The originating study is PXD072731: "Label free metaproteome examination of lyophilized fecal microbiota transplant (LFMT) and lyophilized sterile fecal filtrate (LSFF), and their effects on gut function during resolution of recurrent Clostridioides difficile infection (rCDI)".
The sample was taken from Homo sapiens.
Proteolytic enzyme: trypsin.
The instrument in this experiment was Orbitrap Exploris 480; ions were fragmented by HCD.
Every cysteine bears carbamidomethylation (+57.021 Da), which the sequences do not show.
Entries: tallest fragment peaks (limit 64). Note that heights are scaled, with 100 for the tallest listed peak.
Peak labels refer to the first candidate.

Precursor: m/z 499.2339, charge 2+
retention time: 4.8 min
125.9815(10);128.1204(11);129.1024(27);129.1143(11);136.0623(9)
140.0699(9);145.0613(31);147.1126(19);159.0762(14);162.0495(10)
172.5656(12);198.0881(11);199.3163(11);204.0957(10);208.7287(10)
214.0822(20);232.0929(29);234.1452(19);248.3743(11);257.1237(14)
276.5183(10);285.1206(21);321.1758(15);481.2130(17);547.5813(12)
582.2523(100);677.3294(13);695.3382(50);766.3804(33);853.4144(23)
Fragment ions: 147.1126 = y_1 +K, 234.1452 = y_2 +S, 321.1758 = y_3 +S, 481.2130 = y_4 +C, 582.2523 = y_5 +T, 695.3382 = y_6 +I, 766.3804 = y_7 +A, 853.4144 = y_8 +S, 145.0613 = b_2 +SG, 232.0929 = b_3 +S, 129.1024 = y_1-H2O, 677.3294 = y_6-H2O, 214.0822 = b_3-H2O, 285.1206 = b_4-H2O, 204.0957 = a_3, 159.0762 = internal-SA
Best match: SGSAITCSSK
ID confidence: 99%
Runners-up: none
Formula: C38H68N12O17S | Calculated mass: 996.4546 Da | Precursor error: -1.4 ppm | Matched intensity: 74% | Bond coverage: 8 of 9 | Taxon: Homo sapiens | Measured neutral mass: 996.453 Da | Cleavage: one end was not made by the enzyme | Stretches of unproven order: S1-G2